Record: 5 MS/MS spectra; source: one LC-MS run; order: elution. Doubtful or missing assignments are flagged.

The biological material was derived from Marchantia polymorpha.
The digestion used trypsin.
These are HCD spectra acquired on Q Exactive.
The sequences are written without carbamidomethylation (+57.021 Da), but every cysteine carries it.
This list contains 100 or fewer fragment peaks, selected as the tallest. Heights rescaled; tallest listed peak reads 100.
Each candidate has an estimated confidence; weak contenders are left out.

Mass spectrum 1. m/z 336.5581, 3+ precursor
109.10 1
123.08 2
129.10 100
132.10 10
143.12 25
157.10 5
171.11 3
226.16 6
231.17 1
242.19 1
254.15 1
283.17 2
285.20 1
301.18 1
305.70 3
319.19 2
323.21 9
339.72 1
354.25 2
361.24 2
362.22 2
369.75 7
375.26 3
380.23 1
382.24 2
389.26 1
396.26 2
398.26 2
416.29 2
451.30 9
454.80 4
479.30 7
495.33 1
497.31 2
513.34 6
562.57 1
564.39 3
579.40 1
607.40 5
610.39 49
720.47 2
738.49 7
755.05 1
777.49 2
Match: VGIKPPKGVL
P(correct): 99%
Other contenders: none close
Peak identities: a2 at 129.10; y6 at 610.39; int. GI-CO at 143.12; y1 at 132.10; int. KPPK at 451.30; int. KPP at 323.21; int. PPKGV at 479.30; y7 at 738.49; y7^2+ at 369.75; int. KP at 226.16; y5 at 513.34; b2 at 157.10; y9^2+ at 454.80; int. GI at 171.11; y6^2+ at 305.70; b8 at 777.49; int. PKGV at 382.24; y4 at 416.29; int. GIKP at 396.26; y7-NH3^2+ at 361.24; b7 at 720.47; a3 at 242.19; b8^2+ at 389.26; int. PPKG at 380.23; y2 at 231.17; b5 at 495.33

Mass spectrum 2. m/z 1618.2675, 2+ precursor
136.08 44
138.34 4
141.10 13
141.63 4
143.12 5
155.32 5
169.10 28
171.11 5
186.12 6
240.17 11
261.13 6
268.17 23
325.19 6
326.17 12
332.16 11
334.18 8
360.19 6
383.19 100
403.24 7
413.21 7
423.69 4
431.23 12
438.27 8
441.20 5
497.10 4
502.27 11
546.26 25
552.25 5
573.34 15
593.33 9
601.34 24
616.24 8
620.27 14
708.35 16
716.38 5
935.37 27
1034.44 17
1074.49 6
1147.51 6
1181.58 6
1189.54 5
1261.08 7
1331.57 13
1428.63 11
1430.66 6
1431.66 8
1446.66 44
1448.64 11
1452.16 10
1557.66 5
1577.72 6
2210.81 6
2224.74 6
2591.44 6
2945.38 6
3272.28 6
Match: GIYPAVDPLDSTSTM(+15.99)LQPWIVGEEHYETA
P(correct): 75%
Other contenders: GIYPAVDPLDSTSTMLQPW(+15.99)IVGEEHYETA (confidence 10%)
The fragments leave the site open.
Peak identities (first sequence): int. PAVD at 383.19; immonium Y at 136.08; y8 at 935.37; b6 at 601.34; int. PAV at 268.17; y9 at 1034.44; a6 at 573.34; y5 at 620.27; int. DPL at 326.17; b4 at 431.23; int. YPA at 332.16; b5 at 502.27; int. PAVDPL at 593.33; b3 at 334.18; y12 isotope at 1431.66; int. PLDS at 413.21; y12 at 1430.66; y10 at 1147.51; b2 at 171.11; a2 at 143.12; b7 at 716.38; int. DPLD at 441.20

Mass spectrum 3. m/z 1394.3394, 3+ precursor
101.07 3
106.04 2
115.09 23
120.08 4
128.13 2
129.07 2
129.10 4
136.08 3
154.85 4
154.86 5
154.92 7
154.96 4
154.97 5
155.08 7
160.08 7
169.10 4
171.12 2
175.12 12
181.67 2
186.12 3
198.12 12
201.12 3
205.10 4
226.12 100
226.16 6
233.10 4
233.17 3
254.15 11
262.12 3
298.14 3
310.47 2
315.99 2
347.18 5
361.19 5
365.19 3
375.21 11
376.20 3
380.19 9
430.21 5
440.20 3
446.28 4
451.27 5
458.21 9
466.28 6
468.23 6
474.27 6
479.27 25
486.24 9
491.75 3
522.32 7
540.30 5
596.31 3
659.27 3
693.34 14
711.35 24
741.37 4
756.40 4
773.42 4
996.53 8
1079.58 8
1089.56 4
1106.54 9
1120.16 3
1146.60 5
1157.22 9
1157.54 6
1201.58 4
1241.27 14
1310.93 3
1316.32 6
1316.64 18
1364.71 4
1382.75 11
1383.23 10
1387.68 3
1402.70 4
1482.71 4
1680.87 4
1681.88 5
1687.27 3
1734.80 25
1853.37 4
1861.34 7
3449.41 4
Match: MTPQPGVPAEEAGAAVAAESSTGTWTTVWTDGLTNLDRYK picked at isotope +2
P(correct): 60%
Other contenders: none close
Peak identities: b7 at 711.35; b7-H2O at 693.34; b4 at 458.21; y9 at 1079.58; y3 at 466.28; y38^3+ at 1316.32; y9^2+ at 540.30; y14 at 1681.88; a4 at 430.21; y12^2+ at 741.37; a2 at 205.10; y1-H2O at 129.10; y21^2+ at 1201.58; b2 at 233.10; immonium Q at 101.07; precursor-H2O^3+ at 1387.68; b4-H2O at 440.20; immonium Y at 136.08

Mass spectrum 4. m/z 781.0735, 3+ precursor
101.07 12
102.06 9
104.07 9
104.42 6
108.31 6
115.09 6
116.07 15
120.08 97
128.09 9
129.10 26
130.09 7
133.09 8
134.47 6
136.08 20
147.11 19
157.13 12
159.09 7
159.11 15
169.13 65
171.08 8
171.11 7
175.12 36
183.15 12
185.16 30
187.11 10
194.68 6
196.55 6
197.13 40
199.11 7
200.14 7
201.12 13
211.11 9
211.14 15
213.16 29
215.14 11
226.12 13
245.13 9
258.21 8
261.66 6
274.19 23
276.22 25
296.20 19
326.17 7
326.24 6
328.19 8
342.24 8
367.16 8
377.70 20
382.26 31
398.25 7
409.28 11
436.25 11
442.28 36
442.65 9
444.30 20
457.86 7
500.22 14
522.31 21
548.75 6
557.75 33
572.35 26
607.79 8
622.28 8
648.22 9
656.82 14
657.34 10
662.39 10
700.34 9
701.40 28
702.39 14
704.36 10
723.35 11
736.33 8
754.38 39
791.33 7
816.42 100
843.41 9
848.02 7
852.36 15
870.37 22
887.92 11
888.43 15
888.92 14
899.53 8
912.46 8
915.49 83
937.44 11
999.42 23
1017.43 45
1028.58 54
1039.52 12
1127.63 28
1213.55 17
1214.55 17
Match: M(+15.99)PTFFETFPVVLVDEQGIVR picked at isotope +1
P(correct): 99%
Other contenders: none close
Peak identities: y7 at 816.42; immonium F at 120.08; y8 at 915.49; y9 at 1028.58; b8 at 1017.43; y1 at 175.12; y10 at 1127.63; y6 at 701.40; y5 at 572.35; y2 at 274.19; b8-H2O at 999.42; b7 at 870.37; y4 at 444.30; int. PVV at 296.20; b10 isotope at 1214.55; b10 at 1213.55; b7-H2O at 852.36; immonium Q at 101.07; int. PVVL at 409.28; y12^2+ at 662.39; immonium E at 102.06; b5-H2O at 622.28; int. LVD at 328.19

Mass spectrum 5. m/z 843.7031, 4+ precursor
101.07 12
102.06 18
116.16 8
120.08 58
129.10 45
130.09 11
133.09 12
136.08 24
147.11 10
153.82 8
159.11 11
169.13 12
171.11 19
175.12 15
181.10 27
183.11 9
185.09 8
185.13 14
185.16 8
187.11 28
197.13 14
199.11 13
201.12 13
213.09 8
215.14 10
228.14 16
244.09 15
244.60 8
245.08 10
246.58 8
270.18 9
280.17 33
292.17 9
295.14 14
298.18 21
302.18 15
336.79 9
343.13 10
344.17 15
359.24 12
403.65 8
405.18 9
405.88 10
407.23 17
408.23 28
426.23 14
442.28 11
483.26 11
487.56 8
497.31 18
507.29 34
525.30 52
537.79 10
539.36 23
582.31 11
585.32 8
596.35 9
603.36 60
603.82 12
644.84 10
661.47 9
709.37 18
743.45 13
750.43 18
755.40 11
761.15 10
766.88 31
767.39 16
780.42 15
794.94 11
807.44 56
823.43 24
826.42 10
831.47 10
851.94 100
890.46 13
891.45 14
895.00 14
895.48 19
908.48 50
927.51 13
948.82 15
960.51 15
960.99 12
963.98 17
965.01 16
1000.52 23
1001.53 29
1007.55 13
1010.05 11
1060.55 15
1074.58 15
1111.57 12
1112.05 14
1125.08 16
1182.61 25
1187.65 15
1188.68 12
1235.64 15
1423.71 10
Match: AGVPTVPGSAGLIETTEEAVRVANEIGFPVM(+15.99)IK picked at isotope +3
P(correct): 90%
Other contenders: none close
Peak identities: y5 at 603.36; immonium F at 120.08; y7 at 807.44; b6 at 525.30; y1-H2O at 129.10; b6-H2O at 507.29; int. VPT-H2O at 280.17; y18-NH3^2+ at 1001.53; b5-H2O at 408.23; y5-CH4SO at 539.36; int. VPT at 298.18; a6 at 497.31; y6 at 750.43; immonium E at 102.06; y3 at 407.23; y20^2+ at 1125.08; b3 at 228.14; y19^2+ at 1060.55; y5^2+ at 302.18; int. PVM(+15.99) at 344.17; y27^3+ at 948.82; y16^2+ at 895.00; b5 at 426.23; b12 at 1007.55; y7-CH4SO at 743.45; a2 at 101.07; y18^2+ at 1010.05; y14^2+ at 794.94; int. PGSAGL at 483.26; y10^2+ at 582.31; y1-NH3 at 130.09; y1 at 147.11; b29-NH3^2+ at 1423.71; y5-CH4SO^2+ at 270.18